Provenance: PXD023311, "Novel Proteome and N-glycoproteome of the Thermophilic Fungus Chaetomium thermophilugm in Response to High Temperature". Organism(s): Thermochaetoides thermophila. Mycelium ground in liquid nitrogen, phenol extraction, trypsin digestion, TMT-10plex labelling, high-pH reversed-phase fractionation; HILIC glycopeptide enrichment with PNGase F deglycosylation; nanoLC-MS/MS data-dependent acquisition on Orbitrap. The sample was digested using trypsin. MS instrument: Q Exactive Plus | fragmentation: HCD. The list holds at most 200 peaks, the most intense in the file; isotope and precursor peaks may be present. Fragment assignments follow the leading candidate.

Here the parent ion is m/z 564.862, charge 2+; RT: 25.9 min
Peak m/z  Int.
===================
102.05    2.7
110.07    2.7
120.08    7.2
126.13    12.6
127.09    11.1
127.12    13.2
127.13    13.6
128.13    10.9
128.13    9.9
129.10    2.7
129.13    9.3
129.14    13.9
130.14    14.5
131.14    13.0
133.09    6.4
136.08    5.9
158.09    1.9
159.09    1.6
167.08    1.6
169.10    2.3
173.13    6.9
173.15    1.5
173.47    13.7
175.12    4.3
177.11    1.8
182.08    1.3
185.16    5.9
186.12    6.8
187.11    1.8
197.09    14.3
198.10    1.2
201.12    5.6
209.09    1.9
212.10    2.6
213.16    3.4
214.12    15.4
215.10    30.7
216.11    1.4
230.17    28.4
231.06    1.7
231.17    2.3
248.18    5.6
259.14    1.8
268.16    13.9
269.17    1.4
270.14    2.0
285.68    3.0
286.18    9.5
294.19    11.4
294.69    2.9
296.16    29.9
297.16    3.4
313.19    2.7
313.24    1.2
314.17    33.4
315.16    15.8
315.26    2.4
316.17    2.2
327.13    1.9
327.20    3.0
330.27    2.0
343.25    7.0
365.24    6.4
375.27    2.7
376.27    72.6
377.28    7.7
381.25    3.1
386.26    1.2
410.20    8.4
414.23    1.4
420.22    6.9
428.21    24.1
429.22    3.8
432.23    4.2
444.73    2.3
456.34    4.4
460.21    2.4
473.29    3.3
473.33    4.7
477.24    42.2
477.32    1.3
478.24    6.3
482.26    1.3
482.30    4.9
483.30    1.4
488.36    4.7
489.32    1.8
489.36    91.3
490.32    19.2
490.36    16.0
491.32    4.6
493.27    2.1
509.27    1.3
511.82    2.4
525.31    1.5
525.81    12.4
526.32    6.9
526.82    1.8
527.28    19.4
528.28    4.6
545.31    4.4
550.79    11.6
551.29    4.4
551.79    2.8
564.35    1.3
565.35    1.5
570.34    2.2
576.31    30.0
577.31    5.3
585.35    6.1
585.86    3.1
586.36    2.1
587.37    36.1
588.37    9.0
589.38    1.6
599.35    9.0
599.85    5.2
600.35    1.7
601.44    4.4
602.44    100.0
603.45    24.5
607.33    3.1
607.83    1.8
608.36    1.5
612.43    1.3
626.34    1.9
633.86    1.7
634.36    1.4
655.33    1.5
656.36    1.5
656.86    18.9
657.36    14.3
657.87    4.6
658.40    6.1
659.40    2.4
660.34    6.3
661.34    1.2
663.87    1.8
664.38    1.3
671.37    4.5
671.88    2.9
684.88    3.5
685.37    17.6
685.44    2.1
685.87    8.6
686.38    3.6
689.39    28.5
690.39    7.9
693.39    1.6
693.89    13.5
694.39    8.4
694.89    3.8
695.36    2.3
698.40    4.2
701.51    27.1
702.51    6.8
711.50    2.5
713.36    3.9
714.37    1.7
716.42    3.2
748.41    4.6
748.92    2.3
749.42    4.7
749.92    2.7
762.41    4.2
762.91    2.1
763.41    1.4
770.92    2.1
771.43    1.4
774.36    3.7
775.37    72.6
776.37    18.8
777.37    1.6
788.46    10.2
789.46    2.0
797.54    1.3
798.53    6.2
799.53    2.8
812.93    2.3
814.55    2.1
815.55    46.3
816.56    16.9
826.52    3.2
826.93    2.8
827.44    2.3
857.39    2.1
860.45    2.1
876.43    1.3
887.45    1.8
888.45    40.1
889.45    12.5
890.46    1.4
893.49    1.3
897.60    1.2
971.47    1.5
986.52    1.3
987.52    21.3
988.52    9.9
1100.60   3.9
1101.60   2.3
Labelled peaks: y1+ = 376.27, y2+ = 489.36, y3+ = 602.44, y4+ = 701.51, y5+ = 815.55, b2+ = 215.10, b3+ = 314.17, b4+ = 428.21, b5+ = 527.28, y5-NH3+ = 798.53, y6-NH3+ = 897.60, b2-H2O+ = 197.09, b3-H2O+ = 296.16, b4-H2O+ = 410.20, b5-H2O+ = 509.27, a2+ = 187.11, a3+ = 286.18, internal TV-CO = 173.13, internal VI-CO = 185.16, internal VN-CO = 186.12, internal TV = 201.12, internal VI = 213.16, internal VN = 214.12, internal VNV = 313.19, internal TVN = 315.16, internal NVI = 327.20, internal TVNV = 414.23, cleaved tag = 230.17, reporter = 126.13, reporter = 127.12, reporter = 127.13, reporter = 128.13, reporter = 128.13, reporter = 129.13, reporter = 129.14, reporter = 130.14, reporter = 131.14, b2-H2O+ M+1 = 198.10, b2+ M+1 = 216.11, cleaved tag M+1 = 231.17, b3-H2O+ M+1 = 297.16, internal TVN M+1 = 316.17, y1+ M+1 = 377.28, b4+ M+1 = 429.22, y2+ M+1 = 490.36, b5+ M+1 = 528.28, y3+ M+1 = 603.45, y4+ M+1 = 702.51, y5-NH3+ M+1 = 799.53, y5+ M+1 = 816.56
Peptide: [Acetyl]-ATVNVIIK[TMT6plex]
Reliability: 99%
Other candidates: none in contention
PTMs: acetylation on the N-terminus and a TMT 6/10/11-plex tag on K8 | Chemical formula: C49[13C]4H94N11[15N]O14 | Calculated monoisotopic mass: 1127.7117 Da | Explained intensity: 48% | Bond coverage: 6 of 7 | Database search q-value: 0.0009 | Taxon: Chaetomium thermophilum | Order not shown by the fragments: A1-T2